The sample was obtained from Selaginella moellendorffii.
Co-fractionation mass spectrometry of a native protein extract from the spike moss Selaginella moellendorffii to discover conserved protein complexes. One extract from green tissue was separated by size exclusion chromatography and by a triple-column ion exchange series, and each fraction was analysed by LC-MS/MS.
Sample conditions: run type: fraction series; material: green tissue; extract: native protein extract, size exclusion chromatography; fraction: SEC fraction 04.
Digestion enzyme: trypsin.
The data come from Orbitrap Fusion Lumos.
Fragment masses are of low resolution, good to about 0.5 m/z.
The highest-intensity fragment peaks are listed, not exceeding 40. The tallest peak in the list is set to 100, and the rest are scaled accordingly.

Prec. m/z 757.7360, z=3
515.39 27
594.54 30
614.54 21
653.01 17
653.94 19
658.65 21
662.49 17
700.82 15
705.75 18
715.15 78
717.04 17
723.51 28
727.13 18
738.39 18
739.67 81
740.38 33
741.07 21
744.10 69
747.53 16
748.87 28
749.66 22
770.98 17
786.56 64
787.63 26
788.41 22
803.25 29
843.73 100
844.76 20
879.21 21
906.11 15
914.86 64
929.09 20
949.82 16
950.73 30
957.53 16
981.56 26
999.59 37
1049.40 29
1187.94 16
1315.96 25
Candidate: PLFITDEELEQLGGDVAAVVR - 90%
Mods: none
Precursor mass error: +3.0 ppm
Protein: Uncharacterized protein (SELMODRAFT_427239, D8SYZ5)
Residues: 2-22
Observed mass: 2270.186 Da
Matched peaks:
515.39 → y_5
614.54 → y_6
786.56 → y_8
843.73 → y_9
957.53 → y_18 2+
594.54 → b_10 2+
1315.96 → b_11
658.65 → b_11 2+
715.15 → b_12 2+
879.21 → b_16 2+
914.86 → b_17 2+
999.59 → b_19 2+
1049.40 → b_20 2+
787.63 → y_8 13C
844.76 → y_9 13C